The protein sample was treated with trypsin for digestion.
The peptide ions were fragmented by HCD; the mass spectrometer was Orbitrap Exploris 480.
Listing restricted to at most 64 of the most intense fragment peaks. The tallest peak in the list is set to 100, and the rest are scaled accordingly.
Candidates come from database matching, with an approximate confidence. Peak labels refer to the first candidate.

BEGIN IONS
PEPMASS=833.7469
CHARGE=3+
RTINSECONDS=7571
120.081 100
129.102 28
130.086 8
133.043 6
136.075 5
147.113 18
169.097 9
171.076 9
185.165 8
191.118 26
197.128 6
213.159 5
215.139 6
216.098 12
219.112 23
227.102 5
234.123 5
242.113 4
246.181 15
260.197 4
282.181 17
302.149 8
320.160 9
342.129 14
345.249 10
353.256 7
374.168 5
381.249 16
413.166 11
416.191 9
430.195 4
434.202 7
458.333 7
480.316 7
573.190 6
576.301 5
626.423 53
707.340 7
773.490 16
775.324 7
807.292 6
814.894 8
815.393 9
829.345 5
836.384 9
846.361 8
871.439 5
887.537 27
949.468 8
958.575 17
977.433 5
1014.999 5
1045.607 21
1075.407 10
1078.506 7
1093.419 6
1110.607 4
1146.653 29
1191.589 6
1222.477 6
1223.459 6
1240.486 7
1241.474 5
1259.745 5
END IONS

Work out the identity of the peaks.
147.11 y1 +K | 246.18 y2 +V | 345.25 y3 +V | 458.33 y4 +L | 626.42 y6 +PA | 773.49 y7 +F | 887.54 y8 +N | 958.58 y9 +A | 1045.61 y10 +S | 1146.65 y11 +T | 1259.75 y12 +I | 219.11 b2 +AF | 320.16 b3 +T | 434.20 b4 +N | 775.32 b7 +PED | 846.36 b8 +A | 1093.42 b10 +C[Carbamidomethyl]S | 1240.49 b11 +F | 129.10 y1-H2O | 130.09 y1-NH3 | 302.15 b3-H2O | 416.19 b4-H2O | 1075.41 b10-H2O | 1222.48 b11-H2O | 1223.46 b11-NH3 | 191.12 a2 | 169.10 internal PA | 185.17 internal LV-CO | 197.13 internal IT-H2O | 213.16 internal LV | 215.14 internal IT | 216.10 internal TN | 227.10 internal PE | 282.18 internal PAL | 342.13 internal PED | 374.17 internal TSAN | 381.25 internal PALV | 413.17 internal PEDA | 480.32 internal PALVV | 120.08 immonium F | 133.04 immonium C(cam)

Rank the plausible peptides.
{"AFTNPEDAC[Carbamidomethyl]SFITSANFPALVVK": "99%"}

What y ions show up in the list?
y1, y2, y3, y4, y6, y7, y8, y9, y10, y11 and y12.